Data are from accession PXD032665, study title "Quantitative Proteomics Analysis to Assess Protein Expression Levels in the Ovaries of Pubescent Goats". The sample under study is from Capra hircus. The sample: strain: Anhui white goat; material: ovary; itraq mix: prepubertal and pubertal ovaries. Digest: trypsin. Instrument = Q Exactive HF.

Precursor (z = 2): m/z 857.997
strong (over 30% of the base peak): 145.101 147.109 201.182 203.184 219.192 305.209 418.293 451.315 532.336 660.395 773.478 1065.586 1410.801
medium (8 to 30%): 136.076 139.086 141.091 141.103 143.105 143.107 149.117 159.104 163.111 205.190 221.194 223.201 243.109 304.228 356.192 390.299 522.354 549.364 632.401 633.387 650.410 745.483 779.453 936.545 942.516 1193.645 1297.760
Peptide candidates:
1. (+304.21)-INQLYEQAK(+304.21) | 99%
Backbone bonds with an ion: 8 of 8
Observed mass: 1713.979 Da
What each peak is: 451.315 y1 | 522.354 y2 | 650.410 y3 | 779.453 y4 | 942.516 y5 | 418.293 b1 | 532.336 b2 | 660.395 b3 | 773.478 b4 | 936.545 b5 | 1065.586 b6 | 1193.645 b7 | 633.387 y3-NH3 | 390.299 a1 | 632.401 a3 | 745.483 a4 | 243.109 internal NQ | 356.192 internal NQL | 136.076 Y immonium | 305.209 cleaved tag